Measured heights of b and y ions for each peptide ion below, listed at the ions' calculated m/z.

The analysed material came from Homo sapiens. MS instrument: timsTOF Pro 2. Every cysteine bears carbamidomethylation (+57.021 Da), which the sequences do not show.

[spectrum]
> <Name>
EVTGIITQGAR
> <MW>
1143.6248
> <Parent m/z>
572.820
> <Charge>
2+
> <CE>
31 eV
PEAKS
303.178  210 y3
330.166  92 b3
387.187  730 b4
431.236  235 y4
500.271  227 b5
532.284  999 y5
613.356  109 b6
645.368  923 y6
758.452  437 y7
815.473  621 y8
916.521  395 y9

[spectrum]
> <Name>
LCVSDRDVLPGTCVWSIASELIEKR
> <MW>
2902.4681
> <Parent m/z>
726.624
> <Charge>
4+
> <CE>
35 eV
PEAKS
274.122  428 b2
423.692  587 b7(2+)
545.341  159 y4
658.425  555 y5
787.467  650 y6
874.499  428 y7
923.435  999 b16(2+)
923.480  507 y16(2+)
945.536  159 y8
1058.530  539 b9
1058.620  428 y9
1145.652  634 y10
1313.652  571 b12
1331.732  777 y11

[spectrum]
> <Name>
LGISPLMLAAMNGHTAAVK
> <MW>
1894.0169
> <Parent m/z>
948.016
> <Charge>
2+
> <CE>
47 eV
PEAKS
489.303  720 y5
581.366  180 b6
683.383  901 y7
712.406  934 b7
797.426  999 y8
825.490  197 b8
928.467  835 y9
999.504  410 y10
1070.541  590 y11
1183.625  213 y12
1314.666  377 y13
1524.802  508 y15

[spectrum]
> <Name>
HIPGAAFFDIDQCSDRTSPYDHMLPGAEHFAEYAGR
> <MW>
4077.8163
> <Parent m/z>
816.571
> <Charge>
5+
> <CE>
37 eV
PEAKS
251.150  272 b2
466.241  272 y4
475.728  420 y8(2+)
476.262  818 b5
595.283  250 y5
652.805  999 y12(2+)
666.321  375 y6
709.347  624 y13(2+)
813.389  272 y7
1079.490  159 y9
1150.528  295 y10
1304.602  159 y12